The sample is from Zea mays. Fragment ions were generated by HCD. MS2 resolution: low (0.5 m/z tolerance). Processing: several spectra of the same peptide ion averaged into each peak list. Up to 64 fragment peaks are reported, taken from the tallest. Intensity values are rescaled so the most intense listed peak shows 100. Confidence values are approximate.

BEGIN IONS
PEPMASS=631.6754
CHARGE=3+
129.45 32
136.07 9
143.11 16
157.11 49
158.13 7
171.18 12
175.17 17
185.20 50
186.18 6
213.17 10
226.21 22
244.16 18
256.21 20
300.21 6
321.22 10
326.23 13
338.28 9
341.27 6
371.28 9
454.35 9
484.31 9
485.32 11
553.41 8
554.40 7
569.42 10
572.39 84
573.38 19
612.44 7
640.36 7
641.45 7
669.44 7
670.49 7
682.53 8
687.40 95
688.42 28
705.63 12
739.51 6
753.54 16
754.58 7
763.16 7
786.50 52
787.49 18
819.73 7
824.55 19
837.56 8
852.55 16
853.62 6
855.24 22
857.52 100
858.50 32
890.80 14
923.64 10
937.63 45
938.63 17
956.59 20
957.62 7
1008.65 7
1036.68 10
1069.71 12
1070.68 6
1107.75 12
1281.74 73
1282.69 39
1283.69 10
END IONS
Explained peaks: 136.07 (Y immonium), 157.11 (y1-H2O or a2), 175.17 (y1), 185.20 (b2), 256.21 (b3), 321.22 (y2-NH3), 338.28 (y2), 341.27 (a4), 484.31 (b5), 485.32 (y3), 572.39 (y4), 573.38 (y4 isotope), 612.44 (b6), 669.44 (y5-H2O), 670.49 (y5-NH3), 687.40 (y5), 688.42 (y5 isotope), 705.63 (y12^2), 763.16 (y13^2), 786.50 (y6), 787.49 (y6 isotope), 819.73 (y14^2), 824.55 (b8), 855.24 (y15^2), 857.52 (y7), 858.50 (y7 isotope), 890.80 (y16^2), 937.63 (b9), 938.63 (b9 isotope), 956.59 (y8), 957.62 (y8 isotope), 1036.68 (b10), 1069.71 (y9), 1070.68 (y9 isotope), 1107.75 (b11), 1281.74 (y11), 1282.69 (y11 isotope)
ID: LAALDKPDLVAVDSFYR
ID confidence: 99%
Molecular formula: C87H137N21O26
Bond coverage: 15 of 16
Stretches of unproven order: P7-D8